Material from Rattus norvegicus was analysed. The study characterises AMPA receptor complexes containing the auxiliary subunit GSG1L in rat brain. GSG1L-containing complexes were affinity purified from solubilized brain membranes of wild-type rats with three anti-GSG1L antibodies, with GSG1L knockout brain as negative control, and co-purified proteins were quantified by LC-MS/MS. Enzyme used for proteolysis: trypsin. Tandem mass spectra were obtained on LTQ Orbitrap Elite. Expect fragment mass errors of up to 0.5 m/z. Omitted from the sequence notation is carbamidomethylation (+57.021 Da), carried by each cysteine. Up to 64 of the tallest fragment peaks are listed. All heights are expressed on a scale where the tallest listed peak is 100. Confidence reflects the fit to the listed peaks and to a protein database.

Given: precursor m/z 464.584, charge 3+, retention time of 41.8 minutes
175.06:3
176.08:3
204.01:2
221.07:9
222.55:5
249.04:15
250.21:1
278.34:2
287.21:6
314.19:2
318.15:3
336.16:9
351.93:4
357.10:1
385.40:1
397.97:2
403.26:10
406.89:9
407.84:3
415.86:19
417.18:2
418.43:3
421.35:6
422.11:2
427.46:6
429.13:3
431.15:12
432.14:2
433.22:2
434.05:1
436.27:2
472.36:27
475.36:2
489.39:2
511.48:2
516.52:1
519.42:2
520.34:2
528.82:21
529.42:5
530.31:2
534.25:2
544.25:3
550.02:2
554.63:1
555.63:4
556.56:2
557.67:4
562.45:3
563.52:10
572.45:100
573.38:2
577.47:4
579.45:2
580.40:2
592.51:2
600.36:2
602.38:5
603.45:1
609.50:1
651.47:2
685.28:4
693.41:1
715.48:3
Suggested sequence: [-17.0265]-QHSLLQEELRR, near certain, 99%
Elemental formula: C59H98N20O19
Theoretical neutral mass: 1390.7317 Da
Intensity explained: 65%
Backbone bonds with an ion: 5 of 10
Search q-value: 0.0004
Precursor neutral mass: 1390.730 Da
Order not fixed by the main ion series: Q1-H2, Q6-R10
Assignments: 175.06 y1; 221.07 a2; 249.04 b2; 318.15 b3-H2O; 336.16 b3; 406.89 y6-H2O 2+ or b10 3+; 415.86 y6 2+; 431.15 b4-H2O; 432.14 b4-H2O 13C; 472.36 y7 2+; 528.82 y8 2+; 544.25 b5-H2O; 562.45 b5; 563.52 y9-H2O 2+; 572.45 y9 2+